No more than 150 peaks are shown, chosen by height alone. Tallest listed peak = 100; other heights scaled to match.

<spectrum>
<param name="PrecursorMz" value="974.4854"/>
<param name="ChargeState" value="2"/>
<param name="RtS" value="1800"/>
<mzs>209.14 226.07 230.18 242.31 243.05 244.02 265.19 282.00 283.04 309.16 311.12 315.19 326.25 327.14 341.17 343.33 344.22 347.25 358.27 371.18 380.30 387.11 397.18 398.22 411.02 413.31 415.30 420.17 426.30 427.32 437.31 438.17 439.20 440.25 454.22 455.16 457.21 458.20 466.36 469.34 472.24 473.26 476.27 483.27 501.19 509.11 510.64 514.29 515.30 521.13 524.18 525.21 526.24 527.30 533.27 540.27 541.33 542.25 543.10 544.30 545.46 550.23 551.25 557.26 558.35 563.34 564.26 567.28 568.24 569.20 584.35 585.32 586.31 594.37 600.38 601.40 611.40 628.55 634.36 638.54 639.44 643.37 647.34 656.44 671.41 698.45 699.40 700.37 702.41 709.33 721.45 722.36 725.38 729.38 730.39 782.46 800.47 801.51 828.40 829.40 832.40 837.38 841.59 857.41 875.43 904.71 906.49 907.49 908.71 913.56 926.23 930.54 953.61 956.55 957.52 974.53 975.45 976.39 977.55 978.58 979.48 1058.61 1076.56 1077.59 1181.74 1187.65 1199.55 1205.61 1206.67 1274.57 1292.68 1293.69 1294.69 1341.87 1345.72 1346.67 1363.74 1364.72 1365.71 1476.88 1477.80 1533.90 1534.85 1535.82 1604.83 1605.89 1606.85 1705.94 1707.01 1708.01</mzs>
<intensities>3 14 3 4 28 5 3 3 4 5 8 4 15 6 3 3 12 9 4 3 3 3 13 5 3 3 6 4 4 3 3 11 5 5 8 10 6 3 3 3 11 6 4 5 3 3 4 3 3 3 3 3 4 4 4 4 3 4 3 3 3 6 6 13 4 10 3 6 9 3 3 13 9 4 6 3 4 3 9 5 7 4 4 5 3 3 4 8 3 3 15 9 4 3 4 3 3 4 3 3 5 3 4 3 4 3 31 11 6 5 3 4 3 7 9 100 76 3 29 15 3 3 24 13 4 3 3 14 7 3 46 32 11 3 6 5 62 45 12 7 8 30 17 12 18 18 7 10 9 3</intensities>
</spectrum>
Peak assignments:
m/z 347.25: y3
m/z 476.27: y4
m/z 563.34: y5
m/z 634.36: y6
m/z 721.45: y7
m/z 906.49: y9
m/z 977.55: y10
m/z 1076.56: y11
m/z 1205.61: y12
m/z 1292.68: y13
m/z 1363.74: y14
m/z 1476.88: y15
m/z 1533.90: y16
m/z 1604.83: y17
m/z 1705.94: y18
m/z 243.05: b2
m/z 344.22: b3
m/z 415.30: b4
m/z 472.24: b5
m/z 585.32: b6
m/z 656.44: b7
m/z 242.31: y2-H2O
m/z 832.40: y8-NH3
m/z 1058.61: y11-H2O
m/z 1187.65: y12-H2O
m/z 1274.57: y13-H2O
m/z 1345.72: y14-H2O
m/z 226.07: b2-NH3
m/z 326.25: b3-H2O
m/z 397.18: b4-H2O
m/z 454.22: b5-H2O
m/z 455.16: b5-NH3
m/z 567.28: b6-H2O
m/z 568.24: b6-NH3
m/z 639.44: b7-NH3
m/z 725.38: b8-H2O
m/z 557.26: a6
m/z 564.26: y5 M+1
m/z 569.20: b6-NH3 M+1
m/z 907.49: y9 M+1
m/z 978.58: y10 M+1
m/z 1077.59: y11 M+1
m/z 1206.67: y12 M+1
m/z 1293.69: y13 M+1
m/z 1364.72: y14 M+1
m/z 1477.80: y15 M+1
m/z 1534.85: y16 M+1
m/z 1605.89: y17 M+1
m/z 1707.01: y18 M+1
Assignment: NQTAGIASEVAGQSASESIK
Chance of being right: 0.99
PTMs: none; Chemical formula: C79H134N24O33; Monoisotopic mass: 1946.9545 Da; Error: +0.9 ppm; Bond coverage: 15 of 19; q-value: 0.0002

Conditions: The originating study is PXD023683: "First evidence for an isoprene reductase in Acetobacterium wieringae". The enzyme used for digestion was trypsin. The measurements used Orbitrap Fusion Lumos as the mass spectrometer and HCD for fragmentation. Expect fragment mass errors of up to 0.5 m/z.